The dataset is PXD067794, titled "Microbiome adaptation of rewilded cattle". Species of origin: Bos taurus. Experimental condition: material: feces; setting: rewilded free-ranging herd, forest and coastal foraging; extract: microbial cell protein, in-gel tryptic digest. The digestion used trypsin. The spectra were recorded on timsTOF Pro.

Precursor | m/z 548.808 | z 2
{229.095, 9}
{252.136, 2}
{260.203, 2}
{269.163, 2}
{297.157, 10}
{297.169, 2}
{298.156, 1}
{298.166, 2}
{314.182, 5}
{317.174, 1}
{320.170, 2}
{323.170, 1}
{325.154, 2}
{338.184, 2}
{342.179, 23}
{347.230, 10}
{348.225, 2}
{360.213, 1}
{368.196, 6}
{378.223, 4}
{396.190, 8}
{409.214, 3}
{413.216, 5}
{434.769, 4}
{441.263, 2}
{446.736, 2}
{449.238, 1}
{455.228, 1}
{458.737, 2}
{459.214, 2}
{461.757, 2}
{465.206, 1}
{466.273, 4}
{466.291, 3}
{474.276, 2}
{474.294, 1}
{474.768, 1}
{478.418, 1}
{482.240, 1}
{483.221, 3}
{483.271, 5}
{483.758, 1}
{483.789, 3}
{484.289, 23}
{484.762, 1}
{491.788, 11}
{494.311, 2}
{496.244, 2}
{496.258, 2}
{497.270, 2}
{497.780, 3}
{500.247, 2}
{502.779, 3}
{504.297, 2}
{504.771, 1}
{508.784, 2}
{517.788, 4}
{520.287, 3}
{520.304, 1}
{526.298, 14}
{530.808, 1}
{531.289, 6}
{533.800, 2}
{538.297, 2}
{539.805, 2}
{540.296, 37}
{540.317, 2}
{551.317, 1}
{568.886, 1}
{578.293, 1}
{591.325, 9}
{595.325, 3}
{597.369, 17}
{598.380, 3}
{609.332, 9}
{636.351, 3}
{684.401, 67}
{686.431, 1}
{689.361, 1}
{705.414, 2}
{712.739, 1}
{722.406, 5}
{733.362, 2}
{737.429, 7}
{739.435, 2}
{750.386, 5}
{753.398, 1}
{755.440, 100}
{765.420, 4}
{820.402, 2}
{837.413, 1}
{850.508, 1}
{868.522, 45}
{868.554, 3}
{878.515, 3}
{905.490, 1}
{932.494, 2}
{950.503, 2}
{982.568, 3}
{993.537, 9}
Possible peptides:
1. (cam)-GNLASIHSLK, 0.75
Precursor neutral mass: 1095.601 Da
Fragment assignments: b2 = 229.10 | a3 = 314.18 | internal SIH-H2O = 320.17 | b3-NH3 = 325.15 | internal SIH = 338.18 | b3 = 342.18 | y3 = 347.23 | y7^2 = 378.22 | b4-NH3 = 396.19 | b4 = 413.22 | y8^2 = 434.77 | y4-H2O = 466.27 | b5-H2O = 482.24 | b5-NH3 = 483.22 | y9-NH3^2 = 483.27 | y4 = 484.29 | y9^2 = 491.79 | b5 = 500.25 | precursor-H2O^2 = 539.81 | precursor-NH3^2 = 540.30 | b6-H2O = 595.33 | y5 = 597.37 | y6 = 684.40 | b7-NH3 = 733.36 | y7-H2O = 737.43 | b7 = 750.39 | y7 = 755.44 | b8-NH3 = 820.40 | b8 = 837.41 | y8-H2O = 850.51 | y8 = 868.52 | b9-H2O = 932.49 | b9 = 950.50 | y9 = 982.57